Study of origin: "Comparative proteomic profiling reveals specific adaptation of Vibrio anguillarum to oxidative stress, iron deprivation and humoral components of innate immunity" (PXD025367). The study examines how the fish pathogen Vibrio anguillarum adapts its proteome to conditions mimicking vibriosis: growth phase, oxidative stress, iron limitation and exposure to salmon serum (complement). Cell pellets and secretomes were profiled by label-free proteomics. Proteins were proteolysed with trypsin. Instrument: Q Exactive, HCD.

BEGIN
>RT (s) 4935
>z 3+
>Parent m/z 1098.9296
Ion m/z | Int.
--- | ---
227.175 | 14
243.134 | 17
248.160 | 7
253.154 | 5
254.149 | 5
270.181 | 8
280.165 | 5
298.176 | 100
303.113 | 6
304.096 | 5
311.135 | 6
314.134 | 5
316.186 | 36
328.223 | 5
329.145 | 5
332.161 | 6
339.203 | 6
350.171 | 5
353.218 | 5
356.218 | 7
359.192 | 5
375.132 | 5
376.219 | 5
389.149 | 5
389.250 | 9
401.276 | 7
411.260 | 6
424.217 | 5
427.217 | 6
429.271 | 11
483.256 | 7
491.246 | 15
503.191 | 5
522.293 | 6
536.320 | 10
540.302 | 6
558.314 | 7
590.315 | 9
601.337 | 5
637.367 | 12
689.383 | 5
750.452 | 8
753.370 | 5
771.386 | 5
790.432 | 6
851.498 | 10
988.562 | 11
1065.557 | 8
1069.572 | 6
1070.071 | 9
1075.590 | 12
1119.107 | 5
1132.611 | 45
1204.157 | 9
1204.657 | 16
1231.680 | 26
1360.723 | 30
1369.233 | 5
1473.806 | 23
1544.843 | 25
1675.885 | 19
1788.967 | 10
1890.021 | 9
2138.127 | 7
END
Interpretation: TTLLESGSVGLVTFTLMALEVGSHTLTFTLR
P(correct): 0.99
Other possibilities: none in contention
Mods: none | Formula: C148H244N36O46S | Bonds covered: 21 of 30 | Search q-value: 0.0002 | Precursor neutral mass: 3293.767 Da
Interpreted peaks: 227.175 (int(LL)) | 243.134 (int(LE)) | 270.181 (int(VGL)) | 298.176 (b3-H2O) | 316.186 (b3) | 328.223 (int(TLL)) | 332.161 (int(TFT-H2O)) | 350.171 (int(TFT)) | 356.218 (int(LLE)) | 389.250 (y3) | 401.276 (a4) | 411.260 (b4-H2O) | 429.271 (b4) | 536.320 (y4) | 540.302 (b5-H2O) | 558.314 (b5) | 637.367 (y5) | 750.452 (y6) | 771.386 (b8-H2O) | 851.498 (y7) | 988.562 (y8) | 1069.572 (y19++) | 1070.071 (y19++ M+1) | 1075.590 (y9) | 1119.107 (y20++) | 1132.611 (y10) | 1204.157 (y22++) | 1204.657 (y22++ M+1) | 1231.680 (y11) | 1360.723 (y12) | 1369.233 (y26++) | 1473.806 (y13) | 1544.843 (y14) | 1675.885 (y15) | 1788.967 (y16) | 1890.021 (y17) | 2138.127 (y19)